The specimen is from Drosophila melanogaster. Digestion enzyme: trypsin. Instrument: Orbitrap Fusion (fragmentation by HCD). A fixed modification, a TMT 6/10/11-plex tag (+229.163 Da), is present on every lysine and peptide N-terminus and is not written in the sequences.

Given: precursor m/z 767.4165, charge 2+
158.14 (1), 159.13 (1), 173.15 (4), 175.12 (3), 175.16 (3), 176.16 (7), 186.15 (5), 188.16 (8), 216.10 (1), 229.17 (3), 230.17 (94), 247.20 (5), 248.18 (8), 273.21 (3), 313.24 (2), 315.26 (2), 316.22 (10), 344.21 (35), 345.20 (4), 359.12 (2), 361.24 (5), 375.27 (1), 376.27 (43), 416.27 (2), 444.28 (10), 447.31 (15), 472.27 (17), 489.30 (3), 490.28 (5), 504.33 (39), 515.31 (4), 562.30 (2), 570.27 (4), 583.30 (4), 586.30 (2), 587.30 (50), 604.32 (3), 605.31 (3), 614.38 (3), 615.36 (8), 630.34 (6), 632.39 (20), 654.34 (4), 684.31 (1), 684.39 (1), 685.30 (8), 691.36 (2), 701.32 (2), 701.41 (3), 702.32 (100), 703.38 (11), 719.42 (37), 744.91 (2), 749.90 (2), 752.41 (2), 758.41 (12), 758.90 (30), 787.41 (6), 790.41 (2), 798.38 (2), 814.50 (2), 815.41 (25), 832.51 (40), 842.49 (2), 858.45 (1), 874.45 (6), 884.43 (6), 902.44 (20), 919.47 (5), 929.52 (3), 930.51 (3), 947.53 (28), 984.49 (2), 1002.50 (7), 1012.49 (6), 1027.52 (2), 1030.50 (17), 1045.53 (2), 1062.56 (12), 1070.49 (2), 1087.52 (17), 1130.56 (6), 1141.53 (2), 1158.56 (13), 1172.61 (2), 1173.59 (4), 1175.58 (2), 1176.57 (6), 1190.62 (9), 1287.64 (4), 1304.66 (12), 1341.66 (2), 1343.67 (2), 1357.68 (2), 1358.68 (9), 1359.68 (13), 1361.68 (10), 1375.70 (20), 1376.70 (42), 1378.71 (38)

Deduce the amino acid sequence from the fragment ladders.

The precursor is at m/z 767.4165, its charge is 2+, and its neutral mass is 1532.818 Da.

Stepping through the y ions from the C-terminus, beginning from water plus a proton (19.018):
y1 376.27: +357.25 = K(+229.16)
y2 447.31: +71.04 = A
y3 504.33: +57.02 = G
y4 632.39: +128.06 = Q
y5 719.42: +87.03 = S
y6 832.51: +113.09 = L/I
y7 947.53: +115.02 = D
y8 1062.56: +115.03 = D
y9 1190.62: +128.06 = Q
Last y -> MH+ (whole peptide): 343.21 = N with the terminal +229.16

The b series is read from the N-terminus and starts from a proton (1.007):
b1 344.21: +343.20 = N with the terminal +229.16
b2 472.27: +128.06 = Q
b3 587.30: +115.03 = D
b4 702.32: +115.02 = D
b5 815.41: +113.09 = L/I
b6 902.44: +87.03 = S
b7 1030.50: +128.06 = Q
b8 1087.52: +57.02 = G
b9 1158.56: +71.04 = A
Going from the last b ion to the whole peptide (MH+ minus water): 357.26 = K(+229.16)

The match is the peptide NQDDLSQGAK. Its calculated mass is 1532.820 Da. These steps cannot tell L from I.

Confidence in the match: confident
Annotated peaks: int(SQ) = 216.10 | cleaved tag = 230.17 | a1 = 316.22 | b1 = 344.21 | int(QDD) = 359.12 | y1 = 376.27 | a2 = 444.28 | y2 = 447.31 | b2 = 472.27 | y3 = 504.33 | b3-NH3 = 570.27 | b3 = 587.30 | y4-H2O = 614.38 | y4-NH3 = 615.36 | y4 = 632.39 | b4-H2O = 684.31 | b4-NH3 = 685.30 | y5-H2O = 701.41 | b4 = 702.32 | y5 = 719.42 | parent-H2O^2 = 758.41 | parent-NH3^2 = 758.90 | a5 = 787.41 | b5-NH3 = 798.38 | y6-H2O = 814.50 | b5 = 815.41 | y6 = 832.51 | a6 = 874.45 | b6-H2O = 884.43 | b6 = 902.44 | y7-H2O = 929.52 | y7-NH3 = 930.51 | y7 = 947.53 | a7 = 1002.50 | b7-H2O = 1012.49 | b7 = 1030.50 | y8-NH3 = 1045.53 | y8 = 1062.56 | b8-NH3 = 1070.49 | b8 = 1087.52 | a9 = 1130.56 | b9-NH3 = 1141.53 | b9 = 1158.56 | y9-H2O = 1172.61 | y9-NH3 = 1173.59 | y9 = 1190.62